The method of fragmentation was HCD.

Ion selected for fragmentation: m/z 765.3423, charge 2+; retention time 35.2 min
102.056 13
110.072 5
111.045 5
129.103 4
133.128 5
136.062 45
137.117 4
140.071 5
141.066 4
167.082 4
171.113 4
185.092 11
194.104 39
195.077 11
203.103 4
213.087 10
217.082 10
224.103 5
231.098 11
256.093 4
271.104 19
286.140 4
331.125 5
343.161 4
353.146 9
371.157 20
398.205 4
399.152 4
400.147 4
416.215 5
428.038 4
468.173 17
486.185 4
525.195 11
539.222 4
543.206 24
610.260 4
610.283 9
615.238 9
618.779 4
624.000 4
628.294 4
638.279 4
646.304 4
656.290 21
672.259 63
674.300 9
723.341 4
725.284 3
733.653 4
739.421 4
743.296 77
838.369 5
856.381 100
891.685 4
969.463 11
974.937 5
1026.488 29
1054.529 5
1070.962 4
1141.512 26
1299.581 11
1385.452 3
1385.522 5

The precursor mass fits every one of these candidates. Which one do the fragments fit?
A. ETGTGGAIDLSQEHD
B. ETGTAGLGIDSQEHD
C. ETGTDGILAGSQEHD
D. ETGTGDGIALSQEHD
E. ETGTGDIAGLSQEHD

Select C (ETGTDGILAGSQEHD).

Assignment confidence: very high
Identified fragments: y_2 271.104 | y_3 400.147 | y_5 615.238 | y_6 672.259 | y_7 743.296 | y_8 856.381 | y_9 969.463 | y_10 1026.488 | y_11 1141.512 | y_13 1299.581 | b_2 231.098 | b_7 674.300 | y_7-18 725.284 | y_8-18 838.369 | b_2-18 213.087 | b_4-18 371.157 | b_5-18 486.185 | b_6-18 543.206 | b_7-18 656.290 | a_1 102.056 | a_2 203.103 | a_7 646.304 | internal GI 171.113 | internal TD 217.082 | internal DGI 286.140 | internal GTDG 331.125 | immonium H 110.072